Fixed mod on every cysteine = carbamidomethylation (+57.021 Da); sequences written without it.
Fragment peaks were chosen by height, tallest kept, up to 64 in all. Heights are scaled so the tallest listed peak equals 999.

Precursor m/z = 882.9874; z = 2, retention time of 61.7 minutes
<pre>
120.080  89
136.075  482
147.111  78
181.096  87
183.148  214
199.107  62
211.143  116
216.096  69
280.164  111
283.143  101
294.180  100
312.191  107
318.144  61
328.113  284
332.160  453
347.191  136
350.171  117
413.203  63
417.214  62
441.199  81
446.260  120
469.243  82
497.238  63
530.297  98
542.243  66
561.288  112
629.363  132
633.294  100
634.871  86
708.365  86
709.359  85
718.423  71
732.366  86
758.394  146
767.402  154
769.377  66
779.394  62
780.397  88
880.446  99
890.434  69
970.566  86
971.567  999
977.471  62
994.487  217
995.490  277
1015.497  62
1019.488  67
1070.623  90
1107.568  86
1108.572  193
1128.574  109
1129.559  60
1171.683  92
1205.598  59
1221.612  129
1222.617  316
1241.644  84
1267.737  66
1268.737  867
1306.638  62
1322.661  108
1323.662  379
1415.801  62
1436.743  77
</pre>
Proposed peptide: VSYFPTVPGVYIVSTK[Label:13C(6)15N(2)]
Conf.: fairly confident
Elemental formula: C79[13C]6H129N15[15N]2O23
Theoretical neutral mass: 1763.9589 Da
Error: +0.8 ppm
Matched intensity: 40%
Protein: Filamin-B (FLNB, O75369)
Location: 2059-2074
Organism: Homo sapiens
Interpreted peaks: 120.080 = F immonium, 136.075 = Y immonium, 332.160 = b3-H2O, 350.171 = b3, 417.214 = int. PGVY, 469.243 = a4, 497.238 = b4, 530.297 = int. PGVYI, 629.363 = int. PGVYIV, 634.871 = y12²⁺, 718.423 = y6, 971.567 = y9, 1171.683 = y11, 1268.737 = y12, 1415.801 = y13

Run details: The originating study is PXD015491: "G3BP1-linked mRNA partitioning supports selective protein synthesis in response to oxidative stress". The sample under study is from Homo sapiens. Conditions of this sample: strain: PC-3; material: cells; extract: streptavidin pull-down of APEX-biotinylated proteins; silac mix: light empty-vector APEX control and heavy APEX-G3BP1. Proteolysis: trypsin. Mass spectrometer Orbitrap Fusion Lumos, fragmentation HCD.